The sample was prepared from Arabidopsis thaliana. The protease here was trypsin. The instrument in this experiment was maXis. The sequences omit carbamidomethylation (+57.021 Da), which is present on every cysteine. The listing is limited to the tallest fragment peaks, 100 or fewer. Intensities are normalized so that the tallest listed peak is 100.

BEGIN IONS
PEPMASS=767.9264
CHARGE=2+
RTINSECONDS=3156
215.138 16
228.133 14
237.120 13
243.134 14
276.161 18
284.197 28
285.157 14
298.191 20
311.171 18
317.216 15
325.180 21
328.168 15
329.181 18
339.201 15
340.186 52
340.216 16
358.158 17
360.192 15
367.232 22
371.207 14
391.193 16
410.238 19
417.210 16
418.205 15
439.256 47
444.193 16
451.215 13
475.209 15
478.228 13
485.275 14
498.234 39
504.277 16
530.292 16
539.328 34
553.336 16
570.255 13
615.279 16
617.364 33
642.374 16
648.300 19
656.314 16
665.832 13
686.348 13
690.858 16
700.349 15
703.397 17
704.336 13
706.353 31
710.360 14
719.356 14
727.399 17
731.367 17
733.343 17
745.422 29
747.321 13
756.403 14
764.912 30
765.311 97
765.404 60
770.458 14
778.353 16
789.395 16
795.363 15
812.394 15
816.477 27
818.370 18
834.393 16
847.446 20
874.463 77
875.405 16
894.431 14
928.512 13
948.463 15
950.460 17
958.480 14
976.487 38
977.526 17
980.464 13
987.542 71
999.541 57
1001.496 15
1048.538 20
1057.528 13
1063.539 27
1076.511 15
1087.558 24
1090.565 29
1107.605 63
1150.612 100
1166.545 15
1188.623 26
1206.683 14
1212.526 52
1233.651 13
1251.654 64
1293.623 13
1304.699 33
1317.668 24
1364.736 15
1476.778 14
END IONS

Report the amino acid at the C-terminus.
R = arginine.

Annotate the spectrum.
b3 at 284.197, b4-H2O at 367.232, y8-H2O^2 at 485.275, b5-H2O at 530.292, y5 at 617.364, y6-H2O at 727.399, y6 at 745.422, y7 at 874.463, y8 at 987.542, y9 at 1150.612, y10-H2O at 1233.651, y10 at 1251.654, y11 at 1364.736

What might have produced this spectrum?
AVLTYLEQETLVR
Conf.: secure, 99%

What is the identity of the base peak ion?
m/z 1150.612 is labelled y9, which refers to the last 9 residues (YLEQETLVR), charge 1+.